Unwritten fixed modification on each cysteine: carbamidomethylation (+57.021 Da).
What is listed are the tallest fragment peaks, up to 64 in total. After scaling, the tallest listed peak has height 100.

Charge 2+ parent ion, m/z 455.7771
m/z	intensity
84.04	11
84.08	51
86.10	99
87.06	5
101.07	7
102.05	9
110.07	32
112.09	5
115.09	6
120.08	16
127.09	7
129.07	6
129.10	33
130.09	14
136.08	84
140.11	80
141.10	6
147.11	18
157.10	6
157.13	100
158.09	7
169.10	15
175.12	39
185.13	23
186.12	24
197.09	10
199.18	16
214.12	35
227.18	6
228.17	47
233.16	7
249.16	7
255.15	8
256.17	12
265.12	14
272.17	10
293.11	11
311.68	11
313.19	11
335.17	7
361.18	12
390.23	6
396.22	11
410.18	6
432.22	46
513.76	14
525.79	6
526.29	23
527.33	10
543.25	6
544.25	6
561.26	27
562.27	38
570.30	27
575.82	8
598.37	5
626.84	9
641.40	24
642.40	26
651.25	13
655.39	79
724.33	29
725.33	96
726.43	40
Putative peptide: K(+56.03)AGAAK(+56.03)PR
Confidence in the match: 70%
Alternatives: (+56.03)-KAGAAK(+56.03)PR - 20%
Protein: Histone H1.3 (H1-3, P16402)
Position in protein: 123-130
Organism: Homo sapiens
Observed mass: 909.540 Da
Peak assignments (top candidate): R-NH3 immonium = 112.09, a(1)+ = 157.13, y(1)-NH3+ = 158.09, y(1)+ = 175.12, a(2)+ = 228.17, y(2)-NH3+ = 255.15, b(2)+ = 256.17, y(2)+ = 272.17, b(6)-NH3++ = 311.68, b(3)+ = 313.19, y(4)+ = 527.33, y(5)+ = 598.37, y(6)+ = 655.39, y(7)+ = 726.43

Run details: Species listed for the study: Escherichia coli and Homo sapiens. Digestion protease: trypsin. The spectra come from Orbitrap Eclipse, and fragmentation was by HCD.